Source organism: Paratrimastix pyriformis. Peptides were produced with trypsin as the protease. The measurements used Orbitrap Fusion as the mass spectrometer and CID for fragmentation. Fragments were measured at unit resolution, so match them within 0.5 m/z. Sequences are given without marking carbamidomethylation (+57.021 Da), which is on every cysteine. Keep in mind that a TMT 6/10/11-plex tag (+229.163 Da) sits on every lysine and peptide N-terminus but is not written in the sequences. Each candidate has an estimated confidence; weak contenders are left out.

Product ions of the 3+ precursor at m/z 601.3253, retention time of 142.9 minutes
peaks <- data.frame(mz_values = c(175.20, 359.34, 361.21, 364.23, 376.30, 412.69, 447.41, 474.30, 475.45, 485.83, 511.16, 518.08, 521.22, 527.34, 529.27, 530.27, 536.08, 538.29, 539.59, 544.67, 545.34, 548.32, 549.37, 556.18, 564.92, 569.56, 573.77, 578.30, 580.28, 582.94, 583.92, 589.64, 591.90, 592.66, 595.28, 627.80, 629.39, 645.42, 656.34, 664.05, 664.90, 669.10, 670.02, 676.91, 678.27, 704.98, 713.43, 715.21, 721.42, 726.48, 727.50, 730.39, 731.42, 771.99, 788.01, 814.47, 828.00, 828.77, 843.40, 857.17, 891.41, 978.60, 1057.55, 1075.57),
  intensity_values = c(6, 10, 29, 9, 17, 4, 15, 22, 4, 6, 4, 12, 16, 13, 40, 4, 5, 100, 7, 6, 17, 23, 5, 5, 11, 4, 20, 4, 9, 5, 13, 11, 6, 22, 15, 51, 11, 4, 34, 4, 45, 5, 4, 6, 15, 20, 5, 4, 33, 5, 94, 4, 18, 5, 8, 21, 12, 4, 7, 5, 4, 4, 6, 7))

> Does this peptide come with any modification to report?
None.

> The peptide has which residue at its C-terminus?
R (arginine).

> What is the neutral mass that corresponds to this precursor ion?
Taking the proton mass 1.00728 off the m/z and then multiplying by 3 gives 1800.954 Da.

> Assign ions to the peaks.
{"y1 +R": 175.20, "y2 +W": 361.21, "y3 +L": 474.30, "y4 +A": 545.34, "y5 +W": 731.42, "y6 +C": 891.41, "y7 +S": 978.60, "y8 +P": 1075.57, "y8^2+": 538.29, "y9^2+ +A": 573.77, "y12^2+ +LAE": 730.39, "b4": 656.34, "b5 +A": 727.50, "b5^2+": 364.23, "b6^2+ +P": 412.69, "b10^2+": 664.90, "b11^2+ +L": 721.42, "b12^2+ +W": 814.47, "y5-H2O": 713.43, "y8-H2O": 1057.55, "y8-H2O^2+": 529.27, "y9-H2O^2+": 564.92, "b7-H2O^2+": 447.41, "b9^2+ or y10-H2O^2+": 629.39, "y3 M+1": 475.45}

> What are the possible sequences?
ILAEAPSCWALWR
Confidence: 99%

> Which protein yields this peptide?
U3 small nucleolar RNA-associated protein 6 (PAPYR_1408, A0ABQ8USW3), residues 500 to 512.

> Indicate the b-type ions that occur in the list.
b4, b5, b6, b10, b11 and b12.